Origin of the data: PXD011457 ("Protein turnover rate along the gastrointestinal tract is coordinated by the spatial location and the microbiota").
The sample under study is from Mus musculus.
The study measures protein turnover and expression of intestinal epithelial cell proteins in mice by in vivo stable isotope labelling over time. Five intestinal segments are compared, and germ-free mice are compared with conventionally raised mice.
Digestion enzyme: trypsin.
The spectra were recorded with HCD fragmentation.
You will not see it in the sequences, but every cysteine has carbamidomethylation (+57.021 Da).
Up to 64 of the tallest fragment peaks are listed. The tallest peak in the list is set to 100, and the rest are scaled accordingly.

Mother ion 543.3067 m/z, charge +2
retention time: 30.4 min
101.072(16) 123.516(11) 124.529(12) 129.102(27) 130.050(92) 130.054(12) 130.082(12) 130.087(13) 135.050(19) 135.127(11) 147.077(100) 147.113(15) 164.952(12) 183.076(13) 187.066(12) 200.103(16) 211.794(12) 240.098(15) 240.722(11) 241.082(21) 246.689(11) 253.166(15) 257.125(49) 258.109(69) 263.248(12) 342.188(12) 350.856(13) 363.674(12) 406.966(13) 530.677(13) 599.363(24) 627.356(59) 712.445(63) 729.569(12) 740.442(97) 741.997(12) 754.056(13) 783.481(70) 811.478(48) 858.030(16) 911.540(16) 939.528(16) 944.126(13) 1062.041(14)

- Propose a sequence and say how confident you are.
  ANRTALLAQQ
Match probability: 0.99

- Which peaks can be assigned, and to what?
  imm(Q) (101.072) | y_1-NH3 (130.050) | y_1 (147.077) | AQ internal (200.103) | y_2-H2O (257.125) | y_2-NH3 (258.109) | b_3 (342.188) | a_6 (599.363) | b_6 (627.356) | a_7 (712.445) | b_7 (740.442) | a_8 (783.481) | b_8 (811.478) | a_9 (911.540) | b_9 (939.528)

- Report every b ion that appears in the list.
  b3, b6, b7, b8 and b9.

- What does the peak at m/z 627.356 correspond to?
  The peak at m/z 627.356 is the ion b_6, which here means the first 6 residues (ANRTAL), charge 1+.

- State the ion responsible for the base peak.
  It is y_1 at m/z 147.077: the last residue (Q), charge 1+.